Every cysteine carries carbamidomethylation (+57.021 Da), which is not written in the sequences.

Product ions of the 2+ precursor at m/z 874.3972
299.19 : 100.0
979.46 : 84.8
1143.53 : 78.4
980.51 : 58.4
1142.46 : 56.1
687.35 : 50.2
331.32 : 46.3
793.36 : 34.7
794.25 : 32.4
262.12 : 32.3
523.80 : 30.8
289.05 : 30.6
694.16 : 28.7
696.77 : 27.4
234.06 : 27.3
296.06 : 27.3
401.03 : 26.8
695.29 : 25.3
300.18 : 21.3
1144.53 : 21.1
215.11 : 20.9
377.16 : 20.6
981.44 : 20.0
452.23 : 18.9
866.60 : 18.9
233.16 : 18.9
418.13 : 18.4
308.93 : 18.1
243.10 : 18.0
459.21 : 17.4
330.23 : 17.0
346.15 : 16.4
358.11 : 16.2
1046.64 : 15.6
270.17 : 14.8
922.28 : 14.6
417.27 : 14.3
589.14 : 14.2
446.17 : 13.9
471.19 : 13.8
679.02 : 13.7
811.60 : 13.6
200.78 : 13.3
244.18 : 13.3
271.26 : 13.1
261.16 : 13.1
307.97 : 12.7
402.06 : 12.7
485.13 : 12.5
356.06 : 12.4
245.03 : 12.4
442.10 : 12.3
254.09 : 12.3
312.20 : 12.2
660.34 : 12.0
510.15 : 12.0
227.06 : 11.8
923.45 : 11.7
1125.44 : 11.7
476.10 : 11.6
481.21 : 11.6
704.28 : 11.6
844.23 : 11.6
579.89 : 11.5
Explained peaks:
- y2, 289.05
- y3, 452.23
- y5, 694.16
- y6, 793.36
- y7, 922.28
- y8, 979.46
- y9, 1142.46
- b3, 299.19
- b4, 446.17
- y9-NH3, 1125.44
- b5-NH3, 589.14
- a4, 418.13
- y8 13C, 980.51
Candidates:
1) ANLFCYGEVNQYNR: confident
Modified residues: only the fixed ones
Molecular formula: C76H110N22O24S
Theoretical neutral mass: 1746.7784 Da
Intensity explained: 33%
Bonds covered: 9 of 13
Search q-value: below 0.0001
Taxon: Bacillus subtilis
Observed mass: 1746.780 Da

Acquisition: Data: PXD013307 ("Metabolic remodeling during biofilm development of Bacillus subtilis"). The sample was sourced from Bacillus subtilis subsp. subtilis NCIB 3610 = ATCC 6051 = DSM 10. The sample: strain: NCIB 3610; material: pellicle biofilm cells; time: 32 h. Enzyme used for proteolysis: trypsin. These are HCD spectra. The fragment scans are low resolution (about ±0.5 m/z).